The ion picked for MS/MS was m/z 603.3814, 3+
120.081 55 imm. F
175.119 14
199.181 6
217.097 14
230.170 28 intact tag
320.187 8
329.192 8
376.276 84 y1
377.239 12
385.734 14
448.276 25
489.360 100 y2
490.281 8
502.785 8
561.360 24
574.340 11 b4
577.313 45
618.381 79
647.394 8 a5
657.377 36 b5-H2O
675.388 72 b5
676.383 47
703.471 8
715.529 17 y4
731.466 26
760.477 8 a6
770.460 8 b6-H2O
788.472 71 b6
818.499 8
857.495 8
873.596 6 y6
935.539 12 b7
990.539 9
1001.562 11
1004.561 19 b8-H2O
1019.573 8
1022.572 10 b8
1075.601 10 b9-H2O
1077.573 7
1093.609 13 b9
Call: [TMT6plex]-IGSSTLFSALLIK[TMT6plex] (99%)
Modified residues: a TMT 6/10/11-plex tag on the N-terminus and a TMT 6/10/11-plex tag on K13 | Elemental formula: C79[13C]8H148N16[15N]2O22 | Calculated monoisotopic mass: 1807.1225 Da | Matched intensity: 59% | Cleavages seen: 8 of 12 | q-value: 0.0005 | Measured neutral mass: 1807.122 Da | Peptide ends: one end was not made by the enzyme

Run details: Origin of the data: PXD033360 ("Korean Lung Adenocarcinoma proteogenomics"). The biological material was derived from Homo sapiens. Recorded for this sample: material: lung tissue; clinical group: never-smoker lung adenocarcinoma without EGFR or ALK alteration; extract: tryptic peptides, high-pH reversed-phase fraction, global proteome; fraction: 11. The protease here was trypsin. Mass spectrometer Q Exactive, fragmentation HCD.